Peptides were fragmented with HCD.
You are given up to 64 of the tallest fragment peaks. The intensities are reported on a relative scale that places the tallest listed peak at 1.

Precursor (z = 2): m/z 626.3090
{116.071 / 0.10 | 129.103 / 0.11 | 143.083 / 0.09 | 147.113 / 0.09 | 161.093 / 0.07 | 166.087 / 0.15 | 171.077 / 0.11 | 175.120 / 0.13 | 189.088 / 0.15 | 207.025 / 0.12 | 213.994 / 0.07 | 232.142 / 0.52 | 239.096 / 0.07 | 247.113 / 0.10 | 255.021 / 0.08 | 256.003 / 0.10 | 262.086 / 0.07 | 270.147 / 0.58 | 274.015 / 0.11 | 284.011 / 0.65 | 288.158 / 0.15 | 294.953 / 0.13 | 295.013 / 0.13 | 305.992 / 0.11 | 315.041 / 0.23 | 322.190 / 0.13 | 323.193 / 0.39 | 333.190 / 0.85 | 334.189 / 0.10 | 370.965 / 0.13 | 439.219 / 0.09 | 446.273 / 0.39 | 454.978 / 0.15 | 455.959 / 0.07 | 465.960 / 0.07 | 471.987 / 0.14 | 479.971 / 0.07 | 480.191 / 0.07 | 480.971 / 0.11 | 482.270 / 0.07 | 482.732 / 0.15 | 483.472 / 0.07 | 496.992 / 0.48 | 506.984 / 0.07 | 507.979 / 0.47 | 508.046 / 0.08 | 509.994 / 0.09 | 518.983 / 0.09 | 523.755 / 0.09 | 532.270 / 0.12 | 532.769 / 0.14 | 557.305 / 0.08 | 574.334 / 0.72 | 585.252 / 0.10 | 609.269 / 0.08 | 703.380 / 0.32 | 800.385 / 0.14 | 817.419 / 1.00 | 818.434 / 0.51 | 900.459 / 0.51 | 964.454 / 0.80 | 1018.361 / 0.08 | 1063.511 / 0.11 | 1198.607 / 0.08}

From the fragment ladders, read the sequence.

For the precursor at m/z 626.3090 in charge state 2+, the neutral mass is 1250.603 Da.

y series | from C-terminus | start H2O + H+ (19.018):
y1 175.120: +156.102 = R
y2 232.142: +57.022 = G
y3 333.190: +101.048 = T
y4 446.273: +113.083 = L/I
y5 574.334: +128.061 = Q
y6 703.380: +129.046 = E
y7 817.419: +114.039 = N
y8 964.454: +147.035 = M(+15.99)
MH+ exceeds the last y ion by 287.16, corresponding to a gap that fits M + R (order open)

Take a proton (1.007) as the start and read the b series from the N-terminus:
b2 189.088: +188.081 = a gap that fits G + M, or S + T (order open)
b3 288.158: +99.070 = V

Combined: (188.081 Da)VM(ox)NEQLTGR. These steps give only the mass of each gap. Leu and Ile weigh the same, so both are written L.

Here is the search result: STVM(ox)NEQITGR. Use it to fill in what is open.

Gap 188.081 -> ST (188.080)
Whole peptide: calculated 1250.593 Da, measured 1250.603.

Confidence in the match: 0.99
Assigned peaks: 817.419 y7, 333.190 y3, 964.454 y8, 574.334 y5, 270.147 b3-H2O, 232.142 y2, 900.459 y8-CH4SO, 446.273 y4, 703.380 y6, 189.088 b2, 482.732 y8 2+, 288.158 b3, 532.769 y9 2+ isotope, 800.385 y7-NH3, 175.120 y1, 532.270 y9 2+, 171.077 b2-H2O, 247.113 internal-VM(ox), 523.755 y9-NH3 2+, 557.305 y5-NH3, 262.086 internal-M(ox)N, 161.093 a2